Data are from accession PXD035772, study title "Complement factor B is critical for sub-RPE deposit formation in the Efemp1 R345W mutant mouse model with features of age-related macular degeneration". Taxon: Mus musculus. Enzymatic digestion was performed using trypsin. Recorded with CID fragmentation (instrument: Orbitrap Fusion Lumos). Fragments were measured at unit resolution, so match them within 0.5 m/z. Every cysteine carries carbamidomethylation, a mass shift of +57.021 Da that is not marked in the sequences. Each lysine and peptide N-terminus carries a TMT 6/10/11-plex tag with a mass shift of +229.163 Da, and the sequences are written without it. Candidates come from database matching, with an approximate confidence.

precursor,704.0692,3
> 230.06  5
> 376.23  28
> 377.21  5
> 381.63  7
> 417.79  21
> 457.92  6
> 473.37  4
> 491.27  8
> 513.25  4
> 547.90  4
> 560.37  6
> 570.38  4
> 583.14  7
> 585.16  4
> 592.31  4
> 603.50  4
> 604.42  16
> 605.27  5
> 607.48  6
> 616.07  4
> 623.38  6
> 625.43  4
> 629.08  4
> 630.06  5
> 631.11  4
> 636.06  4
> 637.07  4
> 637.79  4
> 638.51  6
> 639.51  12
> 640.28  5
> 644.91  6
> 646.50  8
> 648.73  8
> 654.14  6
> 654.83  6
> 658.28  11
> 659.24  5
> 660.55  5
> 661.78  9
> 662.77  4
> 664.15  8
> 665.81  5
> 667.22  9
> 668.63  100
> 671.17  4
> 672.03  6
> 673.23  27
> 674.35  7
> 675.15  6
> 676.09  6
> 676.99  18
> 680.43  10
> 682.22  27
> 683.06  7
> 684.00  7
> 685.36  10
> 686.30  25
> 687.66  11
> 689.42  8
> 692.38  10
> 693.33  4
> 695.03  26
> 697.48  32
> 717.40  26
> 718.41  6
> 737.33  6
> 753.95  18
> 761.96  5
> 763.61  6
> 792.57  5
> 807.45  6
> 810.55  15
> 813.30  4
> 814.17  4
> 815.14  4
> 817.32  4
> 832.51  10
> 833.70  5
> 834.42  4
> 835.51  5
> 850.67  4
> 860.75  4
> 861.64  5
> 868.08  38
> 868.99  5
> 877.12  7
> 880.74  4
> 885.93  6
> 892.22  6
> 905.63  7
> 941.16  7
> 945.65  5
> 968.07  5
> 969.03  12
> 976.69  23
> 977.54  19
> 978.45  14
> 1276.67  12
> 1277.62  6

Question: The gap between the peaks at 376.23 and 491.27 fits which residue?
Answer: The distance between the peaks is 115.04, which fits the residue mass of aspartate (D), 115.03.

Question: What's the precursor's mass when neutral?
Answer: Evaluating 3 × (m/z − 1.00728) gives 2109.186 Da.

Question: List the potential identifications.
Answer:
- AYVRDPYALDLIDK, probability 99%

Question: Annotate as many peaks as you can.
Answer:
  868.08 b13^2
  697.48 b10^2
  376.23 y1
  717.40 y4
  417.79 b5^2
  753.95 b11^2
  604.42 y3
  810.55 b12^2
  1276.67 y9
  832.51 y5
  491.27 y2
  905.63 y13^2
  718.41 y4 13C
  1277.62 y9 13C
  945.65 y6
  605.27 y3 13C
  833.70 y5 13C
  377.21 y1 13C
  834.42 b5
  547.90 b7^2

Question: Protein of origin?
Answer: Cyclin-dependent kinase 9 (Cdk9, Q99J95), residues 281 to 294.

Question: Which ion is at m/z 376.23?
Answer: The ion observed at m/z 376.23 is y1. It represents the last residue (K), charge 1+.

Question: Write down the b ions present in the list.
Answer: b5, b7, b10, b11, b12 and b13.